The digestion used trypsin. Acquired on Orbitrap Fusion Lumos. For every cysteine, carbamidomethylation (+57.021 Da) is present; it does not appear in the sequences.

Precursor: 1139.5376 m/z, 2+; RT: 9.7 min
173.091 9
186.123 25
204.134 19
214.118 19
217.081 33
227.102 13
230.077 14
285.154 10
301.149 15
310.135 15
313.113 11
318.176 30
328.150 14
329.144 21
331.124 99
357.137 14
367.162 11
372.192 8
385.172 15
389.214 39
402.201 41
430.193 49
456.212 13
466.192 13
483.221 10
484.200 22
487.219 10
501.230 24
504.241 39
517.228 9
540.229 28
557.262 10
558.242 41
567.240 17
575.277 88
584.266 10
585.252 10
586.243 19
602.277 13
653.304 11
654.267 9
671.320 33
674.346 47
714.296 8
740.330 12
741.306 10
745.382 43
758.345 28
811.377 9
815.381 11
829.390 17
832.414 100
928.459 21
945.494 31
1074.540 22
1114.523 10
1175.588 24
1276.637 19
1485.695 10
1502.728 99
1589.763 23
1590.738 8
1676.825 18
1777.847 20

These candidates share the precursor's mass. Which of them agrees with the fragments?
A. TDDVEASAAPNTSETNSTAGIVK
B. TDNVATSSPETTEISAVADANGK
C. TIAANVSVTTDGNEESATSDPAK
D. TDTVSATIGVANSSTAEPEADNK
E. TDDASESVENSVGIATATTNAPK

TDNVATSSPETTEISAVADANGK, option B.

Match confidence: confident
Assignments: {"int(AT)": 173.09, "y2-H2O+": 186.12, "y2+": 204.13, "int(NV)": 214.12, "b2+": 217.08, "int(PE)": 227.10, "int(DN)": 230.08, "int(NVA)": 285.15, "y3-NH3+": 301.15, "b3-H2O+": 313.11, "y3+": 318.18, "int(PET)": 328.15, "int(DNV)": 329.14, "b3+": 331.12, "y4+": 389.21, "b4+": 430.19, "b5-H2O+": 483.22, "b5-NH3+": 484.20, "y5-NH3+": 487.22, "b5+": 501.23, "y5+": 504.24, "y6-H2O+": 557.26, "int(PETTE)": 558.24, "y6+": 575.28, "b6-H2O+": 584.27, "b6-NH3+": 585.25, "b6+": 602.28, "int(PETTEI)": 671.32, "y7+": 674.35, "y8+": 745.38, "y9-NH3+": 815.38, "y9+": 832.41, "y10+": 945.49, "y11+": 1074.54, "y12+": 1175.59, "y13+": 1276.64, "y15-NH3+": 1485.70, "y15+": 1502.73, "y16+": 1589.76, "y18+": 1777.85}